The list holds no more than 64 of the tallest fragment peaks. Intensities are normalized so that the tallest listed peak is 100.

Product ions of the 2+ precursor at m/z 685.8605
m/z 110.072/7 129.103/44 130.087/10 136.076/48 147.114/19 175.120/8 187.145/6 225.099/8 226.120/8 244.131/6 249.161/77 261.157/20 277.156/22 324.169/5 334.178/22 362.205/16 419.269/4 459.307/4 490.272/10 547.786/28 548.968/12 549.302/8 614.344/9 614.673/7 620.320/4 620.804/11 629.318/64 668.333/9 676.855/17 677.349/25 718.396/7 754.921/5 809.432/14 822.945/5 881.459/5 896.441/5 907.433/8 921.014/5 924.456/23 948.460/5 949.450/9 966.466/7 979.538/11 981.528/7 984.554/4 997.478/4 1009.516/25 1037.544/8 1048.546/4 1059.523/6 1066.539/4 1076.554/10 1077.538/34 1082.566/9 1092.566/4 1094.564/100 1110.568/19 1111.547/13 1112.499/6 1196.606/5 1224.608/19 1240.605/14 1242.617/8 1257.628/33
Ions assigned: {"y1-H2O": 129.103, "y1-NH3": 130.087, "Y immonium": 136.076, "y1": 147.114, "y2-NH3": 244.131, "a2": 249.161, "y2": 261.157, "b2": 277.156, "b3": 334.178, "y3": 362.205, "y9²⁺": 547.786, "y10-NH3²⁺": 620.804, "y10²⁺": 629.318, "precursor-H2O²⁺": 676.855, "precursor-NH3²⁺": 677.349, "b6": 718.396, "y6": 809.432, "b7": 881.459, "y7-NH3": 907.433, "y7": 924.456, "b8": 1009.516, "y8": 1037.544, "y9-H2O": 1076.554, "y9-NH3": 1077.538, "a9": 1082.566, "y9": 1094.564, "b9": 1110.568, "a10": 1196.606, "b10": 1224.608, "y10-NH3": 1240.605, "y10": 1257.628}
Interpretation: IYGIDRYQTNK (99%)
Molecular formula: C61H95N17O19
Monoisotopic mass: 1369.6990 Da
Explained intensity: 77%
Bond coverage: 10 of 10
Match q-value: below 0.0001
Protein's organism: Methanococcus maripaludis
Measured neutral mass: 1369.706 Da
Stretches of unproven order: none

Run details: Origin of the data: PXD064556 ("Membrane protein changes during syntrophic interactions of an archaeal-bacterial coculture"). The study's record names Nitratidesulfovibrio vulgaris str. Hildenborough and Methanococcus maripaludis S2. Sample details: material: whole cells; medium: CCMA medium, anaerobic, 37 °C; time: stationary phase. Proteins were proteolysed with trypsin. Instrument = Orbitrap Exploris 480; fragmentation = HCD.